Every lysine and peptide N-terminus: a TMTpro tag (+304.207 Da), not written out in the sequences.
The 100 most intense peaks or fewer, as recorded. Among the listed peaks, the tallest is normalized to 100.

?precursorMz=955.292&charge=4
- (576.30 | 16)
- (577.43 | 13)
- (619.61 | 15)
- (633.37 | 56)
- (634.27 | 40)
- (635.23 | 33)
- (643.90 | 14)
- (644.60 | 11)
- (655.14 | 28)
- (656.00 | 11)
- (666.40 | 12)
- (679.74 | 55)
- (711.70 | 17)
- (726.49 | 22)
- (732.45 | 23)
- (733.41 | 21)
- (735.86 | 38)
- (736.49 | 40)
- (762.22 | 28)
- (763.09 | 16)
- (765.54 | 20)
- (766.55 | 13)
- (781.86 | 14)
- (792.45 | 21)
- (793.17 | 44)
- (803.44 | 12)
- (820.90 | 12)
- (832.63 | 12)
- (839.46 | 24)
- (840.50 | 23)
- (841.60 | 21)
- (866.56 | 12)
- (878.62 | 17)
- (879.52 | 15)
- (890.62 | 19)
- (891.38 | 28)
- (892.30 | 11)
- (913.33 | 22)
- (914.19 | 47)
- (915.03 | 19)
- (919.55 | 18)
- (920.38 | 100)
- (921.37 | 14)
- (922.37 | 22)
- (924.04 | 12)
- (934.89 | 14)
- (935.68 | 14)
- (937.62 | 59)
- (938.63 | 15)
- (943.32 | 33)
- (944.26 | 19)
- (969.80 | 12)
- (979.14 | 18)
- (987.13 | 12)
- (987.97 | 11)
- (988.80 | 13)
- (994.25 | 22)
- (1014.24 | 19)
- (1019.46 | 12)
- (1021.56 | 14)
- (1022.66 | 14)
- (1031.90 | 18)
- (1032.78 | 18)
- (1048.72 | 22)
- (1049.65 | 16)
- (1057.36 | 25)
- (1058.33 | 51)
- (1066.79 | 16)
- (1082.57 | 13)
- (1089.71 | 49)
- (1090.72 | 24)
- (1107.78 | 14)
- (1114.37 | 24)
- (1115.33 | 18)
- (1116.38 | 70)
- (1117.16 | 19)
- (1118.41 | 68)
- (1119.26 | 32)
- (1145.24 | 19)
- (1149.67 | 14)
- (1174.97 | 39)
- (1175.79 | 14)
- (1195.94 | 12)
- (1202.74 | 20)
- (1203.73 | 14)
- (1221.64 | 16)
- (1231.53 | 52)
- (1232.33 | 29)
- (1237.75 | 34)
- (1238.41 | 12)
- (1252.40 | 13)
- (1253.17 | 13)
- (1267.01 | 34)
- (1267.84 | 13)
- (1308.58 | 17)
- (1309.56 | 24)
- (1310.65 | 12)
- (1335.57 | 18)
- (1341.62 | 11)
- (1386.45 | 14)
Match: AELLGFLTHALLGDSLAAEYLILHLISTVYTR
Estimated probability: 99%
Chemical formula: C172[13C]7H286N40[15N]2O49
Intensity explained: 24%
Cleavages seen: 15 of 31
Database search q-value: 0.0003
From protein: Mini-chromosome maintenance complex-binding protein (MCMBP, Q9BTE3)
Position in protein: 349-380
Taxon: Homo sapiens
Measured neutral mass: 3817.139 Da
Identified fragments: 679.74 (b10^2) | 726.49 (y6) | 735.86 (b11^2) | 839.46 (y7) | 878.62 (b14^2) | 988.80 (y17^2) | 1014.24 (b17^2) | 1048.72 (b7) | 1089.71 (y9 or y19^2) | 1114.37 (b19^2) | 1118.41 (y20^2) | 1149.67 (b8) | 1174.97 (y21^2) | 1195.94 (b20^2) | 1202.74 (y10) | 1203.73 (y10 M+1) | 1231.53 (y22^2) | 1252.40 (b21^2) | 1267.01 (y23^2) | 1335.57 (y24^2)

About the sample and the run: organism=Homo sapiens. The sample: strain: HEK293T; material: cultured cells; extract: AHA-labelled newly synthesized proteins, streptavidin enrichment. The protease used was trypsin. Data were collected with CID fragmentation on Orbitrap Fusion Lumos. Fragments were measured at unit resolution, so match them within 0.5 m/z.